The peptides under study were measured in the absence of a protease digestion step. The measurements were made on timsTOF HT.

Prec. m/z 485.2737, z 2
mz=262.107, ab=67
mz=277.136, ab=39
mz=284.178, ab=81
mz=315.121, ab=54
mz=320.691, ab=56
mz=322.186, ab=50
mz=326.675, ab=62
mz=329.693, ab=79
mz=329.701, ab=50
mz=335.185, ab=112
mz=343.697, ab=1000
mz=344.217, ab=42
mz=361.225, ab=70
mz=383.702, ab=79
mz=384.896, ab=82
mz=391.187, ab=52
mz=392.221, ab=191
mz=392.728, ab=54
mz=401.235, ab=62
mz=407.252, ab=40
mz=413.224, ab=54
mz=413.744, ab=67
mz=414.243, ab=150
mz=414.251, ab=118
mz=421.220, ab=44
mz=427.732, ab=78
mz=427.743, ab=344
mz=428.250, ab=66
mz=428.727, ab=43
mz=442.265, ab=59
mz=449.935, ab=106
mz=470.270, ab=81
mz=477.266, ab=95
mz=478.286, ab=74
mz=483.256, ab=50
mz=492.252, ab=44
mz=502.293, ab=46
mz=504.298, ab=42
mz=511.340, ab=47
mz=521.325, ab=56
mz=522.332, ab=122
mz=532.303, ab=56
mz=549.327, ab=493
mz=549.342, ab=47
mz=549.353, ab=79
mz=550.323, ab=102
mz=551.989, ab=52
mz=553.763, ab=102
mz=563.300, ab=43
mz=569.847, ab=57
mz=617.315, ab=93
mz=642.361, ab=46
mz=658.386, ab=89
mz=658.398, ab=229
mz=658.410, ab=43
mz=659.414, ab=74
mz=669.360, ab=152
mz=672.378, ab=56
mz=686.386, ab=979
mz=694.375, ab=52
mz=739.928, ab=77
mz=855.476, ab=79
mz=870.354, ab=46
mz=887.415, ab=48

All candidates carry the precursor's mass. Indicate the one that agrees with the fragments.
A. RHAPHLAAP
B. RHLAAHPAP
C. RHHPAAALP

Choice B (RHLAAHPAP). The b and y ions that match come to 2 for A, 10 for B and 2 for C.

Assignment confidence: almost certain, 99%
Fragment ions:
277.136: b2-NH3
322.186: int. HLA
335.185: b6-NH3++
343.697: b6++
392.221: b7++
407.252: b3
421.220: y4
427.743: b8++
478.286: b4
492.252: y5
532.303: b5-NH3
549.327: b5
563.300: y6
658.386: a6
669.360: b6-NH3
686.386: b6